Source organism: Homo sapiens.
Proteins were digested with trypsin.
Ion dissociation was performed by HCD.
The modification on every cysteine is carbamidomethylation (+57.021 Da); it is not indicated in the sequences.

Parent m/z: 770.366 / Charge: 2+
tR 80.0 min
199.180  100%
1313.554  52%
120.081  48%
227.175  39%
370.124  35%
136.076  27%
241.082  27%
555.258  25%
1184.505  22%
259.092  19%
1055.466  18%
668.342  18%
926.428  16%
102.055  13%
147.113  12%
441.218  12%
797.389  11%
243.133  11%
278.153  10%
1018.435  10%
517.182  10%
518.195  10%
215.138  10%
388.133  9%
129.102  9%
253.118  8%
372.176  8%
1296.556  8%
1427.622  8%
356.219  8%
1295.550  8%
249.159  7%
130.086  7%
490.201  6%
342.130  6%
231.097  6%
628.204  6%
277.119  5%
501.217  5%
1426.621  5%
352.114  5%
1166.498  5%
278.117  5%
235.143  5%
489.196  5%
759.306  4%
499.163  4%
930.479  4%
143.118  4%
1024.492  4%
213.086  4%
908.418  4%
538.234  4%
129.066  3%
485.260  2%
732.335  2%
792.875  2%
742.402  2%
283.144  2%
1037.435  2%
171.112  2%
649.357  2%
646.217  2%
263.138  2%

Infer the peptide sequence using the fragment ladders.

Precursor neutral mass is 1538.717 Da (m/z 770.366, charge state 2+).

y ions read from the C-terminal end; the starting point is water plus a proton (19.018):
y1 147.113: +128.095 = K
y2 278.153: +131.040 = M
y3 441.218: +163.065 = Y
y4 555.258: +114.040 = N
y5 668.342: +113.084 = L/I
y6 797.389: +129.047 = E
y7 926.428: +129.039 = E
y8 1055.466: +129.038 = E
y9 1184.505: +129.039 = E
y10 1313.554: +129.049 = E
Spacing between the final y ion and MH+: 226.17 = tentatively L/I + L/I

With a proton (1.007) as the starting point, the b ladder from the N-terminus reads:
b2 227.175: +226.168 = tentatively L/I + L/I
b3 356.219: +129.044 = E
b4 485.260: +129.041 = E

What the steps support is <226.168>EEEEELNYMK; they leave the rest open. L is written for L/I.

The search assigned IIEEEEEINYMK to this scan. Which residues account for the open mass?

II weighs 226.168, for the gap of 226.168.
The whole peptide comes to 1538.717 Da, against 1538.717 measured.

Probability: 99%
Identified fragments: immonium E at 102.055; y1-H2O at 129.102; y1-NH3 at 130.086; immonium Y at 136.076; y1 at 147.113; a2 at 199.180; int. IE-CO at 215.138; b2 at 227.175; int. EE-CO at 231.097; int. EE-H2O at 241.082; int. IE at 243.133; int. EE at 259.092; y2 at 278.153; b3 at 356.219; int. EEE-H2O at 370.124; int. IEE at 372.176; int. EEE at 388.133; y3 at 441.218; b4 at 485.260; int. IEEE at 501.217; y4-NH3 at 538.234; y4 at 555.258; y5 at 668.342; y6 at 797.389; y7-H2O at 908.418; y7 at 926.428; y8 at 1055.466; y9-H2O at 1166.498; y9 at 1184.505; y10-H2O at 1295.550; y10-H2O iso1 at 1296.556; y10 at 1313.554